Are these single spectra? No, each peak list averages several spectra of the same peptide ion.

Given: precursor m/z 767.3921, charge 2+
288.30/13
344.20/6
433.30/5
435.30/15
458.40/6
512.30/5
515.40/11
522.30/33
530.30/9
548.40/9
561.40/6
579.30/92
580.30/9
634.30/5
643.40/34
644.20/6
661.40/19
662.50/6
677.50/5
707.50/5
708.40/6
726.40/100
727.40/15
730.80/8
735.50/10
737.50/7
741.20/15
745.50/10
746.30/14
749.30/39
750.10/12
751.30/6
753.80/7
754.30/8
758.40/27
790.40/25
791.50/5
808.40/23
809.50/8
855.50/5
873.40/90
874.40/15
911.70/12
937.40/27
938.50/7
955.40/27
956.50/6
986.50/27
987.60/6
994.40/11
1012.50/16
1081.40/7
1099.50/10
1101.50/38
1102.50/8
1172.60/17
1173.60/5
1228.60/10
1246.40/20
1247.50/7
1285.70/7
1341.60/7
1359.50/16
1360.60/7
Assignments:
726.40  y6
579.30  y5
873.40  y7
1101.50  y9
643.40  y11^2
522.30  y4
955.40  b8
986.50  y8
758.40  precursor-H2O^2
937.40  b8-H2O
790.40  b7-H2O
808.40  b7
661.40  b6
1172.60  y10
1012.50  b9
874.40  y7 isotope
435.30  y3
727.40  y6 isotope
288.30  y2
994.40  b9-H2O
1099.50  b10
1228.60  b11-H2O
530.30  b5-H2O
580.30  y5 isotope
548.40  b5
1102.50  y9 isotope
809.50  b7 isotope
1285.70  y11
1341.60  b12-H2O
1081.40  b10-H2O
956.50  b8 isotope
708.40  y6-H2O
662.50  b6 isotope
561.40  y5-H2O
987.60  y8 isotope
344.20  b3-H2O
1173.60  y10 isotope
855.50  y7-H2O
791.50  b7-H2O isotope
433.30  b4
634.30  y11-H2O^2
Putative IDs:
#1 FTLADLFFGSM(ox)LR - very high
Modified residues: oxidation on M11
Chemical formula: C72H108N16O19S
Theoretical neutral mass: 1532.7697 Da
Explained intensity: 77%
Source protein: Putative glutathione S-transferase C460.02c (SPBC460.02c, B5BP46)
Residues: 160-172
Protein's organism: Schizosaccharomyces pombe
Order taken from the database: F1-T2, L12-R13

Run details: Sample origin: Schizosaccharomyces pombe. For these spectra the fragmentation method was CID. Fragment masses are of low resolution, good to about 0.5 m/z.